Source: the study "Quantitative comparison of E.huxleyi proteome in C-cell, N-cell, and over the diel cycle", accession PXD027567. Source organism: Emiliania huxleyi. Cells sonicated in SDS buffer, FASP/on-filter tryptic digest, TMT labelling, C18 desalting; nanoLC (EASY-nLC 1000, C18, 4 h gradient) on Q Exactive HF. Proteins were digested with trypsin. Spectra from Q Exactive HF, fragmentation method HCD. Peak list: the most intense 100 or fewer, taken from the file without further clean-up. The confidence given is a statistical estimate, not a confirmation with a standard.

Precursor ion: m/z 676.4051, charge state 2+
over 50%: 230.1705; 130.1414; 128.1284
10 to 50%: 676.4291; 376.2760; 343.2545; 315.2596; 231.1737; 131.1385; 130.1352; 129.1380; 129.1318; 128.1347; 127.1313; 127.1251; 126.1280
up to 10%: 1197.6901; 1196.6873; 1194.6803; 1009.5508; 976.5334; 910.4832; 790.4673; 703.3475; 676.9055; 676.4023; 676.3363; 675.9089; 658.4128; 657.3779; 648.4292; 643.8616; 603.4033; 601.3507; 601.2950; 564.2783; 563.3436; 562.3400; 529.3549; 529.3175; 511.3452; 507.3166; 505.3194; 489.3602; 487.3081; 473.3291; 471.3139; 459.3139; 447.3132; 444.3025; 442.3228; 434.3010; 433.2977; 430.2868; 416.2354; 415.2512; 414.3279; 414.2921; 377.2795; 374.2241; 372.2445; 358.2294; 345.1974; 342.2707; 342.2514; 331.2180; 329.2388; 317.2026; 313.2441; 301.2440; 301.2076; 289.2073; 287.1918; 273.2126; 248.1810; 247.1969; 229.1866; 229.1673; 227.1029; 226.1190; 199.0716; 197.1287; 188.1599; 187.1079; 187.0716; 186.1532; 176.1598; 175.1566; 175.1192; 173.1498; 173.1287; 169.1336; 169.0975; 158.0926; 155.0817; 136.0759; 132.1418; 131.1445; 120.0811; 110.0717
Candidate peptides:
1) (tmt)-LVSFNGEK(tmt) (0.98)
Modifications: a TMT 6/10/11-plex tag on the N-terminus and a TMT 6/10/11-plex tag on K8
Mass error: +3.2 ppm
Share of listed intensity explained: 75%
Bond coverage: 6 of 7
Observed mass: 1350.796 Da
Residues the ladder does not order: F4-N5
Peak annotations: y1 = 376.2760, y2 = 505.3194, y3 = 562.3400, y6 = 910.4832, y7 = 1009.5508, b1 = 343.2545, b2 = 442.3228, b3 = 529.3549, b5 = 790.4673, b7 = 976.5334, y2-H2O = 487.3081, b3-H2O = 511.3452, b4-H2O = 658.4128, a1 = 315.2596, a2 = 414.3279, precursor++ = 676.4023, imm(F) = 120.0811, cleaved tag = 230.1705, reporter = 126.1280, reporter = 127.1251, reporter = 127.1313, reporter = 128.1284, reporter = 128.1347, reporter = 129.1318, reporter = 129.1380, reporter = 130.1352, reporter = 130.1414, reporter = 131.1385, reporter = 131.1445, reporter iso1 = 132.1418, cleaved tag iso1 = 231.1737, y1 iso1 = 377.2795, y3 iso1 = 563.3436, precursor++ iso1 = 676.9055